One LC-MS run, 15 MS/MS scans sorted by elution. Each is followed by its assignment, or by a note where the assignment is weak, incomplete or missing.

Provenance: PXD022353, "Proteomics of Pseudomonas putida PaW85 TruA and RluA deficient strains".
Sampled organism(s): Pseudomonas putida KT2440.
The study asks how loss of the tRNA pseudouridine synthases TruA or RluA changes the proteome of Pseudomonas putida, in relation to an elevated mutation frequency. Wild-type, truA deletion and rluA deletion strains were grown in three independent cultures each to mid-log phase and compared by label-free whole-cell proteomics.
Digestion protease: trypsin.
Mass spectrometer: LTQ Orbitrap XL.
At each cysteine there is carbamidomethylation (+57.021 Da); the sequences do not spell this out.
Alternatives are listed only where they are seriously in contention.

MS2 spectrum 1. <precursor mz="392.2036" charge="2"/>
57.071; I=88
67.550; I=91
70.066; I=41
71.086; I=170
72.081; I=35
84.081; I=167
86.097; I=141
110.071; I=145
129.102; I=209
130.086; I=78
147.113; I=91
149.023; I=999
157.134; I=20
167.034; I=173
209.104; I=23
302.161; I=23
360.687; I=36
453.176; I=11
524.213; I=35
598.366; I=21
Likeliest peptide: HAEDALK
Confidence in the match: 80%
Assigned peaks:
57.071; I=88 = none
67.550; I=91 = none
70.066; I=41 = none
71.086; I=170 = none
72.081; I=35 = none
84.081; I=167 = immonium K-NH3
86.097; I=141 = immonium L/I
110.071; I=145 = immonium H
129.102; I=209 = y1-H2O
130.086; I=78 = y1-NH3
147.113; I=91 = y1
149.023; I=999 = none
157.134; I=20 = none
167.034; I=173 = none
209.104; I=23 = b2
302.161; I=23 = none
360.687; I=36 = none
453.176; I=11 = b4
524.213; I=35 = b5
598.366; I=21 = none

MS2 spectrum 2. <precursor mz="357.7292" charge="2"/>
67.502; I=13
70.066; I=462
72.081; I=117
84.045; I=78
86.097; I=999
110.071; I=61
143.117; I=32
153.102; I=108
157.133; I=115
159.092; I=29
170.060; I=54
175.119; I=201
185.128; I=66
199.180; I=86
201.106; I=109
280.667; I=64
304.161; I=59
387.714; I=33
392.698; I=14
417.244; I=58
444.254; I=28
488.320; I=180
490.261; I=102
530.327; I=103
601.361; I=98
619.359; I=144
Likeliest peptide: LAIAQAK
Confidence in the match: 45%
Assigned peaks:
67.502; I=13 = none
70.066; I=462 = none
72.081; I=117 = none
84.045; I=78 = immonium Q-NH3
86.097; I=999 = immonium L/I
110.071; I=61 = none
143.117; I=32 = none
153.102; I=108 = none
157.133; I=115 = a2
159.092; I=29 = none
170.060; I=54 = none
175.119; I=201 = none
185.128; I=66 = b2
199.180; I=86 = none
201.106; I=109 = none
280.667; I=64 = none
304.161; I=59 = none
387.714; I=33 = none
392.698; I=14 = none
417.244; I=58 = y4
444.254; I=28 = none
488.320; I=180 = none
490.261; I=102 = none
530.327; I=103 = y5
601.361; I=98 = y6
619.359; I=144 = none

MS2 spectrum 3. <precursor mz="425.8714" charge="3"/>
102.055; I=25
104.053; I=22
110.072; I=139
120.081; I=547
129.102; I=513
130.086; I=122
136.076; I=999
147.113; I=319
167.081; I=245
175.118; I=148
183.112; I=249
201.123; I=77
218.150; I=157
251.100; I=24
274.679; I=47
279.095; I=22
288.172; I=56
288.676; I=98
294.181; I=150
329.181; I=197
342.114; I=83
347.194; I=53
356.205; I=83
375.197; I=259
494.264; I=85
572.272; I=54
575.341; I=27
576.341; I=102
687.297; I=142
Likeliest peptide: KFNDNYFEAK
Confidence in the match: 90%
Modified residues: none
Explained intensity: 61%
Stretches of unproven order: K1-Y6
Assigned peaks:
102.055; I=25 = immonium E
104.053; I=22 = none
110.072; I=139 = none
120.081; I=547 = immonium F
129.102; I=513 = y1-H2O
130.086; I=122 = y1-NH3
136.076; I=999 = immonium Y
147.113; I=319 = y1
167.081; I=245 = none
175.118; I=148 = none
183.112; I=249 = none
201.123; I=77 = y2-NH3
218.150; I=157 = y2
251.100; I=24 = none
274.679; I=47 = none
279.095; I=22 = none
288.172; I=56 = none
288.676; I=98 = none
294.181; I=150 = none
329.181; I=197 = y3-H2O
342.114; I=83 = none
347.194; I=53 = y3
356.205; I=83 = none
375.197; I=259 = none
494.264; I=85 = y4
572.272; I=54 = none
575.341; I=27 = none
576.341; I=102 = none
687.297; I=142 = none

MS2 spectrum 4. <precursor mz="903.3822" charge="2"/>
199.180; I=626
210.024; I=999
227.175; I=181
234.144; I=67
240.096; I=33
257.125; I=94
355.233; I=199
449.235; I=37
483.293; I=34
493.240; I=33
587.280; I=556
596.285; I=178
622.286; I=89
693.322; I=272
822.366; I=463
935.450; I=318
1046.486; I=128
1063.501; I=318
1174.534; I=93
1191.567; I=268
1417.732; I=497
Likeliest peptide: not identified

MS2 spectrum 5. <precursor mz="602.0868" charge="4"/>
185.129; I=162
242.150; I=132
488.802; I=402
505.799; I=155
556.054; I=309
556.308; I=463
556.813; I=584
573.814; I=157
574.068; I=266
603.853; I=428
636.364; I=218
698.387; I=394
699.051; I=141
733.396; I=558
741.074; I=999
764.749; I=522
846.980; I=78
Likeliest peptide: LAGAGETIKVPSVGDRPPRELSR
Confidence in the match: 90%
Modified residues: none
Explained intensity: 74%
Stretches of unproven order: A4-E6, T7-I8, K9-V10, P11-D15, R16-R23
Assigned peaks:
185.129; I=162 = b2
242.150; I=132 = b3
488.802; I=402 = none
505.799; I=155 = y8++
556.054; I=309 = y21++++
556.308; I=463 = y21++++ iso1
556.813; I=584 = none
573.814; I=157 = y22++++
574.068; I=266 = y22++++ iso1
603.853; I=428 = none
636.364; I=218 = y17+++
698.387; I=394 = b15++
699.051; I=141 = none
733.396; I=558 = y13++
741.074; I=999 = y21+++
764.749; I=522 = y22+++
846.980; I=78 = y15++

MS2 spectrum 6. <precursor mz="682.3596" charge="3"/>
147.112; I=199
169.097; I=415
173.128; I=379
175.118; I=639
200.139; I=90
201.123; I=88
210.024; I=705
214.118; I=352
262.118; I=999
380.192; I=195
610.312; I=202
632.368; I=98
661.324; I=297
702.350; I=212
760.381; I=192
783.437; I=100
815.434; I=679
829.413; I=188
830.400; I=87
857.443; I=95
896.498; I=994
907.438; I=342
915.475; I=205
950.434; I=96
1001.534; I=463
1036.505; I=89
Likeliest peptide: LLDRGVAGNIEFVQADAEK
Confidence in the match: 90%
Modified residues: none
Explained intensity: 26%
Stretches of unproven order: L1-N9, Q14-E18
Assigned peaks:
147.112; I=199 = y1
169.097; I=415 = none
173.128; I=379 = none
175.118; I=639 = none
200.139; I=90 = none
201.123; I=88 = none
210.024; I=705 = none
214.118; I=352 = none
262.118; I=999 = none
380.192; I=195 = none
610.312; I=202 = none
632.368; I=98 = none
661.324; I=297 = y6
702.350; I=212 = none
760.381; I=192 = y7
783.437; I=100 = b15-H2O++
815.434; I=679 = none
829.413; I=188 = none
830.400; I=87 = none
857.443; I=95 = none
896.498; I=994 = b9
907.438; I=342 = y8
915.475; I=205 = none
950.434; I=96 = none
1001.534; I=463 = none
1036.505; I=89 = y9

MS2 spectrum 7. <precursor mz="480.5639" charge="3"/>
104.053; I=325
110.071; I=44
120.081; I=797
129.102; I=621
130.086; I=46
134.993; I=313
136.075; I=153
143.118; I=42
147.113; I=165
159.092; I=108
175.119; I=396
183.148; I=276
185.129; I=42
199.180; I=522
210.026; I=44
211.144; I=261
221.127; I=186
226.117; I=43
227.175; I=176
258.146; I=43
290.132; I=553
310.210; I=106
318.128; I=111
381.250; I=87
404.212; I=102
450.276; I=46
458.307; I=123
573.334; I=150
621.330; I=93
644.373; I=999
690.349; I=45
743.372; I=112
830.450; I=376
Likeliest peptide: not identified

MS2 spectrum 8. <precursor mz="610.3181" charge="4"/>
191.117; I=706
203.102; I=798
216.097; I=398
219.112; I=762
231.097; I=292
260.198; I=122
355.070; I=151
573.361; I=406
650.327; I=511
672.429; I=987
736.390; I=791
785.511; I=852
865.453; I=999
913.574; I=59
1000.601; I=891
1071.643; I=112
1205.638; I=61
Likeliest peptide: unassigned
Several fragments fit a peptide of similar m/z: FASQIVALELK/2 at m/z 609.86, with b2 (219.11), y2 (260.20), y5 (573.36), y6 (672.43), y7 (785.51), y8 (913.57), y9 (1000.60), y10 (1071.64)

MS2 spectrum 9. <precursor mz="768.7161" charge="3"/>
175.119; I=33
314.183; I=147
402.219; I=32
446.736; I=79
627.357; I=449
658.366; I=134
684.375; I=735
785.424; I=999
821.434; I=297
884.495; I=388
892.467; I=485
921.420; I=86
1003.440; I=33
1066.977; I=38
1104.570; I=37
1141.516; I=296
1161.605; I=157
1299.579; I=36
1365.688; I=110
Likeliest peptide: RIMVGTYALSAGYYDAYYVK
Confidence in the match: 90%
Modified residues: none
Explained intensity: 33%
Stretches of unproven order: R1-T6, S10-A11, G12-Y13, Y14-K20
Assigned peaks:
175.119; I=33 = none
314.183; I=147 = none
402.219; I=32 = none
446.736; I=79 = b8++
627.357; I=449 = none
658.366; I=134 = b6
684.375; I=735 = none
785.424; I=999 = none
821.434; I=297 = b7
884.495; I=388 = none
892.467; I=485 = b8
921.420; I=86 = y7
1003.440; I=33 = none
1066.977; I=38 = none
1104.570; I=37 = none
1141.516; I=296 = y9
1161.605; I=157 = none
1299.579; I=36 = y11
1365.688; I=110 = b13-H2O

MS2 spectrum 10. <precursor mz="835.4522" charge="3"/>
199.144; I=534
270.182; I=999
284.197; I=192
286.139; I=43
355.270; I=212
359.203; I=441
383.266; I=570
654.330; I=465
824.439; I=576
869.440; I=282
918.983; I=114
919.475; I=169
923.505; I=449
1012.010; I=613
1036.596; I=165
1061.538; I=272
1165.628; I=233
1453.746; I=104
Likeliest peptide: VVALVGEVGEDGTLEIVGIGTHPSR
Confidence in the match: 55%
Runners-up: VVALVGEVADDGTLEIVGIGTHPSR, 45%
The evidence is split between these peptides.
Assigned peaks, taking the likeliest candidate:
199.144; I=534 = b2
270.182; I=999 = b3
284.197; I=192 = internal VAL
286.139; I=43 = internal VGE
355.270; I=212 = a4
359.203; I=441 = y3
383.266; I=570 = b4
654.330; I=465 = y6
824.439; I=576 = y8
869.440; I=282 = y17++
918.983; I=114 = y18++
919.475; I=169 = none
923.505; I=449 = y9
1012.010; I=613 = y20++
1036.596; I=165 = y10
1061.538; I=272 = y21++
1165.628; I=233 = y11
1453.746; I=104 = none

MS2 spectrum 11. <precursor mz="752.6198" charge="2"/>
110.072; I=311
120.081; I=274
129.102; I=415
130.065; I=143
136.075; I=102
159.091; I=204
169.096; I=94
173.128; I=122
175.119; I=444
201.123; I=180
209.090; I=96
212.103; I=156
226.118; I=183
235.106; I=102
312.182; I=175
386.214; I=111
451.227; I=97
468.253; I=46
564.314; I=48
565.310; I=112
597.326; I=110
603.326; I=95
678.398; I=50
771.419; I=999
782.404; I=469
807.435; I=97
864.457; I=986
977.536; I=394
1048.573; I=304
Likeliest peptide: unassigned

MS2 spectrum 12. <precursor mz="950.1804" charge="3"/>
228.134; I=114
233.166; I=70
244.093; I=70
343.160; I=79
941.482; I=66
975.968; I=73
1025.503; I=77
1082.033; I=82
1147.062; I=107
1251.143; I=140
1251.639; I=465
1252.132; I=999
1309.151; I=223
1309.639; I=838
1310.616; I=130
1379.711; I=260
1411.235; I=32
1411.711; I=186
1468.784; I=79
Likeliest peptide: no peptide assigned

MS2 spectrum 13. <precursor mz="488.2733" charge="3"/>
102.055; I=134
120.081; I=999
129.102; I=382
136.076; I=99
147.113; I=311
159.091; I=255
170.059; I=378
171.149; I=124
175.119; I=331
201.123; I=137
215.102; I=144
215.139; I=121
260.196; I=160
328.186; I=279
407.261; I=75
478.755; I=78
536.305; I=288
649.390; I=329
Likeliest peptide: no reliable match

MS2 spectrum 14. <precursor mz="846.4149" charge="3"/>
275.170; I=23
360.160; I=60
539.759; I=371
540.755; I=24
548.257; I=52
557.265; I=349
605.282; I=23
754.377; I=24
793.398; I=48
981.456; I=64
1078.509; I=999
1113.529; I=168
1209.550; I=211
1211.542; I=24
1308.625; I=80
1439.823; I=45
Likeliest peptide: not identified

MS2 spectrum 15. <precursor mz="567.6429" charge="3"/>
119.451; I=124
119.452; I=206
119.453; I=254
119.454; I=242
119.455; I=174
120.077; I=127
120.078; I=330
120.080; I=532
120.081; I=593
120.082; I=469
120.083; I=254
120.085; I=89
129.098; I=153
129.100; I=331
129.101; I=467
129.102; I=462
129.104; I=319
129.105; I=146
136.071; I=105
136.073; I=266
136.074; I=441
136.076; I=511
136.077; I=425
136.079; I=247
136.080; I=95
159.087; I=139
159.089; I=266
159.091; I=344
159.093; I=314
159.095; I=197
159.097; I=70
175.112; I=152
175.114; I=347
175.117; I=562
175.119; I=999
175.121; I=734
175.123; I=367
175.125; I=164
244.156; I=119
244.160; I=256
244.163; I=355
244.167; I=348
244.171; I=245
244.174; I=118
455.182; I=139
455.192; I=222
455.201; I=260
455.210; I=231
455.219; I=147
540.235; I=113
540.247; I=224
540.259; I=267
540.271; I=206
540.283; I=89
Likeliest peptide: no peptide assigned